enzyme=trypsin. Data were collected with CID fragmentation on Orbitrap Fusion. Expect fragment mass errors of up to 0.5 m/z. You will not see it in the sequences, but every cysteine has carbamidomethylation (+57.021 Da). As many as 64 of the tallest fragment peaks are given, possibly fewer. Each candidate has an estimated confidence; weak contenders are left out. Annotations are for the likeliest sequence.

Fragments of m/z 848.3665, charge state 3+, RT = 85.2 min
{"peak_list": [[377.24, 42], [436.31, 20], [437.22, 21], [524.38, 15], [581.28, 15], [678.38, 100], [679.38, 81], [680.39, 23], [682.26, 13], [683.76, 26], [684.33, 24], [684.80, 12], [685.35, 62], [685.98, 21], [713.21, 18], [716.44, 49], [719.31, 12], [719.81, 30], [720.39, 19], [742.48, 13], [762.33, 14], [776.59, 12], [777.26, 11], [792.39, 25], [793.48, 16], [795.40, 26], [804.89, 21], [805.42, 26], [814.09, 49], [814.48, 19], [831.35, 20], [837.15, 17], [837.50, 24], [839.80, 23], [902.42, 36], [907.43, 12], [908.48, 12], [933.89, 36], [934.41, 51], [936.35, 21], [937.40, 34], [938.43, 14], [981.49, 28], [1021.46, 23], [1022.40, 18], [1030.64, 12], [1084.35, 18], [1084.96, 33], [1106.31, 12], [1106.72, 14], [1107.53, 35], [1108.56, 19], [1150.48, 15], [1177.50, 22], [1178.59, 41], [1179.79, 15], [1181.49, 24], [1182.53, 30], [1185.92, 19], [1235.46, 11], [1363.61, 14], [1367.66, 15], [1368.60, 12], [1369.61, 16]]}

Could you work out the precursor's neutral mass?
Applying (m/z − 1.00728) × 3 yields 2542.078 Da.

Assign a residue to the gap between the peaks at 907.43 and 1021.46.
Observed 114.03, residue mass 114.04, matched to asparagine (N).

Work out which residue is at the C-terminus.
Arginine, i.e. R.

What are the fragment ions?
678.38,y6
377.24,y3
683.76,y12 2+
792.39,y7
1181.49,y10
1021.46,y9
1177.50,b10
936.35,b7
1022.40,y9 isotope
793.48,y7 isotope
581.28,y5
524.38,y4
762.33,b13 2+
907.43,y8
719.31,y13 2+

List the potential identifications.
KFQCEGWGLAGQCNDNPGFMAR
Estimated confidence: very high